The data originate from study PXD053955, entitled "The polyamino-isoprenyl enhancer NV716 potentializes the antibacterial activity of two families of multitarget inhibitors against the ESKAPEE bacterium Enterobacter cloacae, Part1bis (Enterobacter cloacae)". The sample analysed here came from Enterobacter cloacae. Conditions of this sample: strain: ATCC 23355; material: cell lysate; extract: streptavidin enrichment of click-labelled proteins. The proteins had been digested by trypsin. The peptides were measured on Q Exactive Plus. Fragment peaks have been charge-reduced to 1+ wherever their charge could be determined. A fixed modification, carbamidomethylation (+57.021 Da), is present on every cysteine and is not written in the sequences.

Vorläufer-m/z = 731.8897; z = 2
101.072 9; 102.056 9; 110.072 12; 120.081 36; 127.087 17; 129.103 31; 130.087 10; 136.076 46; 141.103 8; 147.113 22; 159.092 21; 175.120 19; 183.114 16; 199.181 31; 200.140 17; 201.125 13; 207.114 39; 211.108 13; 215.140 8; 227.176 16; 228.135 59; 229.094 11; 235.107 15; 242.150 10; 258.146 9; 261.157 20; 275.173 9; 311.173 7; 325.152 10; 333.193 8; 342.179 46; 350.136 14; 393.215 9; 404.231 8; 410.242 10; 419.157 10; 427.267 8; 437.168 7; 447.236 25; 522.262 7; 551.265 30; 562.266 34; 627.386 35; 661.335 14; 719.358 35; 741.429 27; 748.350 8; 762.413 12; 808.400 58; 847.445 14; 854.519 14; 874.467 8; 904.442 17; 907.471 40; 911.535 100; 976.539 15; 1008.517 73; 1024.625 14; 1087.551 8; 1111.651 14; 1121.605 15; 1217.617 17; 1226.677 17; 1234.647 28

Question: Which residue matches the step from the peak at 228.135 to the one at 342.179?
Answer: Observed difference: 114.044. Matching residue: asparagine (N). Residue mass: 114.043.

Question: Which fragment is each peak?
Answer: 147.113: y1, 261.157: y2, 447.236: y3, 562.266: y4, 661.335: y5, 808.400: y6, 907.471: y7, 1008.517: y8, 1121.605: y9, 228.135: b2, 342.179: b3, 129.103: y1-18, 130.087: y1-17, 211.108: b2-17, 325.152: b3-17, 200.140: a2, 120.081: imm. F, 159.092: imm. W

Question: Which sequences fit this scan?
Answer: LNNLTVFVDWNK
Match confidence: 0.99
Alternatives: n/a

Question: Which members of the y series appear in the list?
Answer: y1, y2, y3, y4, y5, y6, y7, y8 and y9.

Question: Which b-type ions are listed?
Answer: b2 and b3.

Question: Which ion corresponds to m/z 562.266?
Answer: That's y4 at m/z 562.266, in other words the last 4 residues (DWNK), charge 1+.

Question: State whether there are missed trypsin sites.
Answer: Zero missed sites.